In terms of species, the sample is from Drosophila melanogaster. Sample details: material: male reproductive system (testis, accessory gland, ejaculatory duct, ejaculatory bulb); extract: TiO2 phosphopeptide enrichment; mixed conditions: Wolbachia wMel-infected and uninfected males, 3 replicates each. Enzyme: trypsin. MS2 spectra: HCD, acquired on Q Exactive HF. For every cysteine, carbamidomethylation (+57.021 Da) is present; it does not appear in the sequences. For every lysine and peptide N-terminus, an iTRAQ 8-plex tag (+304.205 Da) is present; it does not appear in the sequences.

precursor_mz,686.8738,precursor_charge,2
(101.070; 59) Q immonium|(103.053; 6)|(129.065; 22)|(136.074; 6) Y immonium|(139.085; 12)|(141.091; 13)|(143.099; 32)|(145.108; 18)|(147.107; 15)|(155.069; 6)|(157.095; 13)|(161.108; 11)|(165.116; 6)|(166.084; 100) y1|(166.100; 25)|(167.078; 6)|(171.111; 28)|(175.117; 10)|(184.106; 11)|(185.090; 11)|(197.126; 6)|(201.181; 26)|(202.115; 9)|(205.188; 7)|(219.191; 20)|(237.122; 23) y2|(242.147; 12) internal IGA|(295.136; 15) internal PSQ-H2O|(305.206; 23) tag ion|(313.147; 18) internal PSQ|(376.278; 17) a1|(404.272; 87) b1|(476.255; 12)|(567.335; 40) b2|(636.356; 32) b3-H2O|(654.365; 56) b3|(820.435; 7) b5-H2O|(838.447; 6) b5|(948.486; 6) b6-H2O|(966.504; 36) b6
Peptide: VYSPSQIGAF (0.99)
Modifications: only the fixed ones; Monoisotopic mass: 1371.7341 Da; Precursor mass error: -0.8 ppm; Cleavages seen: 7 of 9; Protein match: Heat shock 70 kDa protein cognate 5 (Hsc70-5, P29845); Organism: Drosophila melanogaster; Precursor neutral mass: 1371.733 Da; Termini: one end was not made by the enzyme; Order not fixed by the main ion series: P4-S5, I7-G8